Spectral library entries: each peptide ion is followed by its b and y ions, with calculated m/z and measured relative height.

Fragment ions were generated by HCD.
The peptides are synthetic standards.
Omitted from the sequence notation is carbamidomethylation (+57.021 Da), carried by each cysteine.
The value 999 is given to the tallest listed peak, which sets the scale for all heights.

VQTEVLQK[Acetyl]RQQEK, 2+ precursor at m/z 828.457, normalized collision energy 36
147.11[80] y1
228.13[919] b2
329.18[200] b3
458.22[310] b4
493.77[60] y7^2
550.31[130] y8^2
599.85[50] y9^2
664.37[50] y10^2
688.37[280] y5
714.89[250] y11^2
778.92[90] y12^2
858.48[390] y6
968.54[70] b8
986.54[639] y7
1099.62[999] y8
1124.64[50] b9
1198.69[500] y9
1327.73[290] y10
1428.78[839] y11

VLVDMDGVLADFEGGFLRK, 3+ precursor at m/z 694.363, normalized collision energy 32
147.11[40] y1
213.16[949] b2
303.21[50] y2
312.23[40] b3
339.21[30] y6^2
416.30[50] y3
427.26[40] b4
477.26[50] y8^2
534.78[50] y9^2
563.37[30] y4
570.30[100] y10^2
620.39[70] y5
626.84[280] y11^2
676.37[60] y12^2
677.41[440] y6
704.88[400] y13^2
730.34[100] b7
762.40[300] y14^2
806.45[250] y7
827.92[370] y15^2
829.41[20] b8
885.43[609] y16^2
934.96[649] y17^2
953.52[490] y8
991.51[110] y18^2
1068.55[599] y9
1139.58[899] y10
1252.67[999] y11
1351.74[80] y12
1408.76[160] y13
1523.79[100] y14
1769.85[20] y16

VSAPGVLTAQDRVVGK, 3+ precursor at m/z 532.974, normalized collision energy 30
147.11[50] y1
187.11[90] b2
204.13[70] y2
258.14[20] b3
303.20[40] y3
401.23[10] y7^2
412.22[20] b5
436.75[20] y8^2
487.27[50] y9^2
543.82[130] y10^2
558.37[50] y5
593.35[60] y11^2
621.86[220] y12^2
670.39[999] y13^2
673.40[30] y6
705.91[290] y14^2
749.42[300] y15^2
801.46[50] y7
872.49[80] y8
973.54[140] y9
1086.63[90] y10
1242.72[20] y12

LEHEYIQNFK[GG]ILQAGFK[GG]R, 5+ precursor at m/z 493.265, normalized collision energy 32
175.12[280] y1
243.13[80] b2
282.67[140] y3^2
380.19[200] b3
417.26[260] y2
509.24[420] b4
564.33[569] y3
621.35[789] y4
672.30[869] b5
692.38[999] y5
708.85[160] b10^2
765.39[160] b11^2
785.38[400] b6
820.44[350] y6
913.44[200] b7
933.53[160] y7
1027.48[120] b8
1174.55[120] b9